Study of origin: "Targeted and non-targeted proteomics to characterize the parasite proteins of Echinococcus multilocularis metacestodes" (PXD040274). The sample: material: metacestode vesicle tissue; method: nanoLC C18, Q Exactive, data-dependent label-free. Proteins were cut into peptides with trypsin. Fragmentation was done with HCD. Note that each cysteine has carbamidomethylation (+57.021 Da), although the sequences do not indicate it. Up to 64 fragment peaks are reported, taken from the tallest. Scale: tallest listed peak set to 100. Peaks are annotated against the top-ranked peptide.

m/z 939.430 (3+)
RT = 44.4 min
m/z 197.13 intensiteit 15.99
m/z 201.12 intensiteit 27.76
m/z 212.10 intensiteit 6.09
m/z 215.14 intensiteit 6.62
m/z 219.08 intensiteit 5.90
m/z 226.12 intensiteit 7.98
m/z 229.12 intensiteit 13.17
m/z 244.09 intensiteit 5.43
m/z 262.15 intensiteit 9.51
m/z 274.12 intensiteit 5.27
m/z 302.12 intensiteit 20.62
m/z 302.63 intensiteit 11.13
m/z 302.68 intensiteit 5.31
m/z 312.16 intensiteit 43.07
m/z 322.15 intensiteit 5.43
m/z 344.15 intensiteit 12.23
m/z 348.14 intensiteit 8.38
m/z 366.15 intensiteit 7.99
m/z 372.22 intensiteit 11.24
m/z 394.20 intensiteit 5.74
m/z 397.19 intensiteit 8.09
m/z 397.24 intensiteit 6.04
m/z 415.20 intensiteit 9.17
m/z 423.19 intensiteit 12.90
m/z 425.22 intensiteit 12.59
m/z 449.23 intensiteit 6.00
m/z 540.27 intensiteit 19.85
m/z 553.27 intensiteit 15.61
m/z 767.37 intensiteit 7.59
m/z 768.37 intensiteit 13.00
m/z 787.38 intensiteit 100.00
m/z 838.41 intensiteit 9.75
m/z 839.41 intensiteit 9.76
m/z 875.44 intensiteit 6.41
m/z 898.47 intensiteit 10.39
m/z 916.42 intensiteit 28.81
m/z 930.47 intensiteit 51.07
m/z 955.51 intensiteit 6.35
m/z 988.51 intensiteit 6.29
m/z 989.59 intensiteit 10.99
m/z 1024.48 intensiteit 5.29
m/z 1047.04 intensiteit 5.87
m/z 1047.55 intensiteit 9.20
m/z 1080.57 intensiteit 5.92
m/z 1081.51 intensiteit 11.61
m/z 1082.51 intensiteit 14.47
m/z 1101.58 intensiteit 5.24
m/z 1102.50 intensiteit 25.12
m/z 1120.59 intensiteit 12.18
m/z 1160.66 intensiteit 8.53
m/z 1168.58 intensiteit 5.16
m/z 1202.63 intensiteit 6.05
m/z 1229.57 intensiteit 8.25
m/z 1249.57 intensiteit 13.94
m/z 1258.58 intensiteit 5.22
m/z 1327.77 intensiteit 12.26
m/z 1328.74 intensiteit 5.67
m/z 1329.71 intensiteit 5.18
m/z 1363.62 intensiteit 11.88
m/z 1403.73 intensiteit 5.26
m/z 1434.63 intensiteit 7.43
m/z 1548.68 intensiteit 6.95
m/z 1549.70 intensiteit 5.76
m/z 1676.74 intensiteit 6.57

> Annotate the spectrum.
int DAG at 244.09, y2 at 262.15, a2 at 274.12, b2 at 302.12, int PVD at 312.16, int DLD at 344.15, y6++ at 394.20, y3 at 425.22, int PVDLD at 540.27, y4 at 553.27, y6 at 787.38, y7 at 916.42, y8 at 1102.50, y9 at 1249.57, y10 at 1363.62, y11 at 1434.63, y12 at 1548.68, b15-H2O at 1549.70, y14 at 1676.74

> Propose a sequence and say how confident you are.
[Acetyl]-MQPVDLDLDAGANANFWEPHQYSR
Estimated probability: 99%

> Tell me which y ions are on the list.
y2, y3, y4, y6, y7, y8, y9, y10, y11, y12 and y14.

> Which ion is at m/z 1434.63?
At m/z 1434.63: y11, corresponding to the last 11 residues (ANFWEPHQYSR), charge 1+.

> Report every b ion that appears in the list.
b2.

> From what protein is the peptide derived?
Protein kinase C and casein kinase substrate in (EmuJ_001090800, A0A068YEH2), residues 1 to 24.